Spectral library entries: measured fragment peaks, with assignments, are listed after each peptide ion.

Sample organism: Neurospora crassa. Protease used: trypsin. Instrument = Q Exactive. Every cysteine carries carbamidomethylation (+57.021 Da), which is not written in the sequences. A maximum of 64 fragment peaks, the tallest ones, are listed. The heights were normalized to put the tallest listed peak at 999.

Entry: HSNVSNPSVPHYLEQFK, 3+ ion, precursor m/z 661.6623
#1 [101.0710,44] [immonium Q]
#2 [110.0720,450] [immonium H]
#3 [120.0810,999] [immonium F]
#4 [129.1030,149] [y_1-H2O]
#5 [130.0870,103] [y_1-NH3]
#6 [136.0760,56] [immonium Y]
#7 [145.0610,30]
#8 [147.1130,162] [y_1]
#9 [157.0970,32] [internal PS-CO]
#10 [159.0920,40]
#11 [166.0620,64]
#12 [167.0820,104] [internal PS-H2O]
#13 [175.1190,35]
#14 [185.0920,32] [internal PS]
#15 [186.1250,64]
#16 [201.1240,27]
#17 [202.0820,64] [internal SN]
#18 [204.1340,149]
#19 [207.1250,71] [internal PH-CO]
#20 [225.0990,119] [b_2]
#21 [233.1650,616]
#22 [235.1200,273] [internal PH]
#23 [261.1600,142]
#24 [274.1020,37]
#25 [277.1550,31] [y_2-NH3]
#26 [283.1770,38]
#27 [291.1200,37]
#28 [294.1810,67] [y_2]
#29 [301.1340,40]
#30 [301.1870,626]
#31 [339.1420,50] [b_3]
#32 [372.2250,160]
#33 [394.6710,50]
#34 [398.1830,56] [internal PHY]
#35 [405.2130,35] [y_3-NH3]
#36 [410.2150,41] [a_4]
#37 [438.2100,94] [b_4]
#38 [442.2080,31]
#39 [482.7520,63] [y_7(2+)]
#40 [507.2320,74] [b_5-H2O]
#41 [525.2450,40] [b_5]
#42 [531.2800,52] [y_8(2+)]
#43 [551.2820,48] [y_4]
#44 [558.3030,35]
#45 [621.2740,100] [b_6-H2O]
#46 [639.2860,206] [b_6]
#47 [640.2980,109]
#48 [659.3490,33]
#49 [663.3790,27]
#50 [664.3690,71] [y_5]
#51 [665.3640,30]
#52 [717.2780,38]
#53 [743.3000,59]
#54 [761.3040,38]
#55 [768.3650,53] [internal PHYLEQ]
#56 [788.3790,34]
#57 [805.3620,74] [b_8-H2O]
#58 [823.3700,41] [b_8]
#59 [827.4310,142] [y_6]
#60 [913.4940,30]
#61 [915.4280,34]
#62 [964.4910,48] [y_7]
#63 [974.4570,49]
#64 [1061.5200,215]
Chance of being right: 0.99

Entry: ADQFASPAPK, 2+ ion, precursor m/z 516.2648
#1 [101.0720,481] [immonium Q]
#2 [102.0560,215]
#3 [110.0720,936]
#4 [112.0870,110]
#5 [115.0870,152]
#6 [120.0810,182] [immonium F]
#7 [127.0860,100]
#8 [129.0670,222]
#9 [129.1030,999] [y_1-H2O]
#10 [130.0870,344] [y_1-NH3]
#11 [136.0760,405]
#12 [141.0660,227]
#13 [141.1020,101]
#14 [147.0770,212]
#15 [147.1130,537] [y_1]
#16 [155.0820,109]
#17 [155.1180,102]
#18 [157.1340,117]
#19 [158.0930,163]
#20 [159.0780,191] [a_2]
#21 [169.0970,149]
#22 [169.1340,961]
#23 [173.1290,117]
#24 [175.0710,160]
#25 [175.1190,816]
#26 [185.1650,130]
#27 [186.0880,161]
#28 [187.0720,206] [b_2]
#29 [187.1450,185]
#30 [197.1290,295]
#31 [204.1340,140]
#32 [215.1390,153]
#33 [219.1150,109]
#34 [223.1560,114]
#35 [226.1550,221] [y_2-H2O]
#36 [240.1350,557]
#37 [244.0920,120]
#38 [244.1660,951] [y_2]
#39 [256.1290,124] [internal ASP]
#40 [258.1460,350]
#41 [260.1970,246]
#42 [283.1410,112]
#43 [288.2030,212]
#44 [300.1560,177]
#45 [301.1500,123]
#46 [301.1870,242]
#47 [318.1780,310]
#48 [326.1710,152]
#49 [331.2340,106]
#50 [343.2340,152]
#51 [412.2570,386] [y_4]
#52 [414.2230,141] [y_8-H2O(2+)]
#53 [418.2640,142]
#54 [429.2400,244]
#55 [499.2850,256] [y_5]
#56 [500.2700,134]
#57 [506.7920,153]
#58 [532.3110,203]
#59 [570.3260,306] [y_6]
#60 [643.3380,148]
#61 [661.3510,611]
#62 [717.4030,198]
#63 [760.4220,339]
#64 [857.4600,127]
Chance of being right: 0.90